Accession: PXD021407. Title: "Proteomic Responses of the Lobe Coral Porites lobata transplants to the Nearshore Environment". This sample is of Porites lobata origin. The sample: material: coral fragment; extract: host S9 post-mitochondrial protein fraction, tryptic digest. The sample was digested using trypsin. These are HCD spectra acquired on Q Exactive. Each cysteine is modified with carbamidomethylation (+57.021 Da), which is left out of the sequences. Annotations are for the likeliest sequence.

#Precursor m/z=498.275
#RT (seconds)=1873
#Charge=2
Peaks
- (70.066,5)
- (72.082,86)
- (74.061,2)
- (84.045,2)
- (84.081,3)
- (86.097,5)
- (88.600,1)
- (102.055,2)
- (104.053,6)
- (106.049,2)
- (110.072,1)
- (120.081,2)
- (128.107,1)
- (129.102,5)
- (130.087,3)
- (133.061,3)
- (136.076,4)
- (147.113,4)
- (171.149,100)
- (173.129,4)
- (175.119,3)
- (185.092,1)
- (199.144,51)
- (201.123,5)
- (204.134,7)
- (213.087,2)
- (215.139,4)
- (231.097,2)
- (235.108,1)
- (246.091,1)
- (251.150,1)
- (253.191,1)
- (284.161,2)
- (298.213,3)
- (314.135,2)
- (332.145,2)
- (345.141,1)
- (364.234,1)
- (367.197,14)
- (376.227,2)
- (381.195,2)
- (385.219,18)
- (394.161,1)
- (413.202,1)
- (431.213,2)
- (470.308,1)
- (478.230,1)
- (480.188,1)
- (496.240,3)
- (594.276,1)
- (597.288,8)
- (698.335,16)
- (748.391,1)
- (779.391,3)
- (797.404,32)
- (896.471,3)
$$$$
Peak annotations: {"72.082": "Imm-V", "74.061": "Imm-T", "84.045": "Imm-E-H2O", "84.081": "Imm-K-NH3", "102.055": "Imm-E", "129.102": "y1-H2O", "130.087": "y1-NH3", "136.076": "Imm-Y", "147.113": "y1", "171.149": "a2", "173.129": "VT-CO internal", "199.144": "b2", "201.123": "VT internal", "204.134": "y2", "213.087": "TE-H2O internal", "231.097": "TE internal", "298.213": "b3", "314.135": "TTE-H2O internal", "332.145": "TTE internal", "367.197": "y3", "394.161": "TEY internal", "431.213": "VTTE internal", "478.230": "y4-H2O", "496.240": "y4", "597.288": "y5", "698.335": "y6", "779.391": "y7-H2O", "797.404": "y7", "896.471": "y8"}
Interpretation: VVVTTEYGK, firm, 99%
PTMs: none | Theoretical neutral mass: 994.5335 Da | Matched intensity: 83% | From protein: Uncharacterized protein (PLOB_00033580, A0ABN8NZN7) | Position in protein: 1010-1018 | Observed mass: 994.535 Da